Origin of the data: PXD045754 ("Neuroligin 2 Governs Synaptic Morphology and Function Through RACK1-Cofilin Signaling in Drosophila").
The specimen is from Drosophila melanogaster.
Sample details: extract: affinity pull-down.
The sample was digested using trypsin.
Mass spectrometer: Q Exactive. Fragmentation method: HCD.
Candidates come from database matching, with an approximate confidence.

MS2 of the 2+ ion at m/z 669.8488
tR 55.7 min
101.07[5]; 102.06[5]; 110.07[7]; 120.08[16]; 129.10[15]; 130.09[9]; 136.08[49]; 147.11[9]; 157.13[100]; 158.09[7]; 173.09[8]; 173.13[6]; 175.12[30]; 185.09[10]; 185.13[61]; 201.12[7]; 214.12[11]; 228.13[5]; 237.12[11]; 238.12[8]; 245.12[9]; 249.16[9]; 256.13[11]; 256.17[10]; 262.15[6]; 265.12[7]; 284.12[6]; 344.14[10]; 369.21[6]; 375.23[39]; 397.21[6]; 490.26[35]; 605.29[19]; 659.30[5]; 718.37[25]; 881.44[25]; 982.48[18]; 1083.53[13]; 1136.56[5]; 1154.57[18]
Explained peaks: 175.12 = y1 +R, 262.15 = y2 +S, 375.23 = y3 +L, 490.26 = y4 +D, 605.29 = y5 +D, 718.37 = y6 +L, 881.44 = y7 +Y, 982.48 = y8 +T, 1083.53 = y9 +T, 1154.57 = y10 +A, 185.13 = b2 +AI, 256.17 = b3 +A, 158.09 = y1-NH3, 245.12 = y2-NH3, 1136.56 = y10-H2O, 157.13 = a2, 173.09 = int. AT, 173.13 = int. LS-CO, 201.12 = int. LS, 237.12 = int. TY-CO, 265.12 = int. TY, 344.14 = int. LDD, 136.08 = Imm-Y
Best hit: AIATTYLDDLSR - firm
Mods: none | Calculated mass: 1337.6827 Da | Precursor error: +0.3 ppm | Matched intensity: 79% | Bond coverage: 10 of 11 | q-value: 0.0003